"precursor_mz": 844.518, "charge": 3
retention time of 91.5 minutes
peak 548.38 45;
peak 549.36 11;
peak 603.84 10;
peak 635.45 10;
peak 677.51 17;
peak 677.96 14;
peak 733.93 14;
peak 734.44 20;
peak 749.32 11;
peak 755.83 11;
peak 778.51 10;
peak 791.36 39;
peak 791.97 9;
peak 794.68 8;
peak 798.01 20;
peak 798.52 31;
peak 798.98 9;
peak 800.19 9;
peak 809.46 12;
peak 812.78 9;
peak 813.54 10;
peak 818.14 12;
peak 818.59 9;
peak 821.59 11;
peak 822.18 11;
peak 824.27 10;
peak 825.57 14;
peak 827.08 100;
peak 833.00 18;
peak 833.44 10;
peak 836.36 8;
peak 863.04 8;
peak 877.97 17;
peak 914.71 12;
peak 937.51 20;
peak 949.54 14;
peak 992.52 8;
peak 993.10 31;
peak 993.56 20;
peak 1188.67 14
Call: [TMTpro]-LK[TMTpro]VVSAFLQTSNSPK[TMTpro] 0.99
Calculated mass: 2530.5304 Da
Explained intensity: 29%
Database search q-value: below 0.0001
Protein: DNA-directed RNA polymerase subunit beta' (rpoC, A0ABY3WDV2)
Position in protein: 296-310
Peak labels: y2 548.38, y2 isotope 549.36, b6^2+ 603.84, y3 635.45, b7^2+ 677.51, y4 749.32, y12^2+ 791.97, b9^2+ 798.01, y5 836.36, y6 937.51, b3 949.54, b13^2+ 992.52, b6-H2O 1188.67

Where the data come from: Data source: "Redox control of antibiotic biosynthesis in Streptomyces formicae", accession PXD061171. The sample under study is from Streptomyces formicae. The sample: material: whole-cell biomass; medium: SFM agar; time: 5 days growth. The peptides result from digestion with trypsin. How were the spectra acquired? On Orbitrap Eclipse, using CID. MS2 resolution: low (0.5 m/z tolerance).